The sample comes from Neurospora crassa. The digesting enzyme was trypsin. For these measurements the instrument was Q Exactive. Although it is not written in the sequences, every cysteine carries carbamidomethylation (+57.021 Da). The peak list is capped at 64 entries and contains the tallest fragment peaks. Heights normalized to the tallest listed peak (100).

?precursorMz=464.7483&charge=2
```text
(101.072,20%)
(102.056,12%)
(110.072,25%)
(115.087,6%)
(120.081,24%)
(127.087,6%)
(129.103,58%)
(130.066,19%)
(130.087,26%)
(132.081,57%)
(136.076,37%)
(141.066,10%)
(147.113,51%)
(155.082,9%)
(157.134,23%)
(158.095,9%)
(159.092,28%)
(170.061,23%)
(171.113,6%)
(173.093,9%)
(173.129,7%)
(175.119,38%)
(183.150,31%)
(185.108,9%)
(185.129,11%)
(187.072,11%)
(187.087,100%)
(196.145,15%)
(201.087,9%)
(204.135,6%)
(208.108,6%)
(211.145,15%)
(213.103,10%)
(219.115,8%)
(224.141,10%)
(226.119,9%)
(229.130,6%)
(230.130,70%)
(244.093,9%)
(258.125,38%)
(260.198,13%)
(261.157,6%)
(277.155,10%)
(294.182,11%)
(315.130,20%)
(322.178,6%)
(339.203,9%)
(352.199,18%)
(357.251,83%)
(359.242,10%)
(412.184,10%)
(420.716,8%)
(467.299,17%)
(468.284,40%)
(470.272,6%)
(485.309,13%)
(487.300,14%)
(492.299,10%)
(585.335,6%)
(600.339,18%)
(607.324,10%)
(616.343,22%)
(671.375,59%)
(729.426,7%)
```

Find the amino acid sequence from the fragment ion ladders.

For the precursor at m/z 464.7483 in charge state 2+, the neutral mass is 927.482 Da.

y-ion series, C-terminus onward, starting at 19.018 (water plus a proton):
y1 147.113: +128.095 = K
y2 260.198: +113.085 = L/I
y3 357.251: +97.053 = P
y4 485.309: +128.058 = Q
y5 600.339: +115.030 = D
y6 671.375: +71.036 = A
The whole peptide (MH+) lies 257.11 above the last y ion, matching tentatively A + W, or E + Q, order unknown

These singly charged ions give only part of the sequence: [257.11 Da]ADQPLK. Mass does not tell L from I, so L stands for either.

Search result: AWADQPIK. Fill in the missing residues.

257.11 Da is AW, whose residues add up to 257.116.
Total: 927.481 Da calculated, 927.482 Da from the precursor.

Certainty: 99%
Annotated peaks:
357.251	y(3)
230.130	a(2)
671.375	y(6)
129.103	y(1)-18
147.113	y(1)
468.284	y(4)-17
258.125	b(2)
159.092	imm. W
130.087	y(1)-17
101.072	imm. Q
315.130	int(ADQ)
600.339	y(5)
467.299	y(4)-18
485.309	y(4)
260.198	y(2)
412.184	int(ADQP)
339.203	int(QPI)
420.716	y(7)-17^2+